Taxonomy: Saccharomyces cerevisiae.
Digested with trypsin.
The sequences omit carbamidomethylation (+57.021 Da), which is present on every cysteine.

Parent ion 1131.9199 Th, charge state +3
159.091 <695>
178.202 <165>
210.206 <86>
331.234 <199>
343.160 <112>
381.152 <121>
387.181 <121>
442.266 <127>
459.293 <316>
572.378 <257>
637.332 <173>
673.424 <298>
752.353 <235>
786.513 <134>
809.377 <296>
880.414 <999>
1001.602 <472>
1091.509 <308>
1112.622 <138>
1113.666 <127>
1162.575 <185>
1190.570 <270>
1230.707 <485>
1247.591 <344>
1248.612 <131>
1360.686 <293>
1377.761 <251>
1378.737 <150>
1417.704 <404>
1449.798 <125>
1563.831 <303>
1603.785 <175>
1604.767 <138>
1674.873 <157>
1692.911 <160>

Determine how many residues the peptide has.
A total of 32 residues.

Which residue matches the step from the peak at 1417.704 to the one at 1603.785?
Here the gap is 186.081, a match for tryptophan (W) with its residue mass of 186.079.

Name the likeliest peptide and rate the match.
ADTVLHDGAPNVGLGWVQDAFTQSQLTLQALK (prob. 99%)

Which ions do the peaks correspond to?
Imm-W at 159.091; y3 at 331.234; VQD internal at 343.160; HDGA internal at 381.152; b4 at 387.181; y4-NH3 at 442.266; y4 at 459.293; y5 at 572.378; b6 at 637.332; y6 at 673.424; b7 at 752.353; y7 at 786.513; b8 at 809.377; b9 at 880.414; y9 at 1001.602; b11 at 1091.509; y10-NH3 at 1112.622; b12 at 1190.570; y11 at 1230.707; b13 at 1247.591; b14 at 1360.686; y12 at 1377.761; b15 at 1417.704; y14 at 1563.831; b16 at 1603.785; y15-NH3 at 1674.873

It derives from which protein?
27S pre-rRNA (guanosine(2922)-2'-O)-methyltransferase (SPB1, P25582), residues 113 to 144.

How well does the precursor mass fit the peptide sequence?
Calc. m/z 1131.9194, error +0.4 ppm.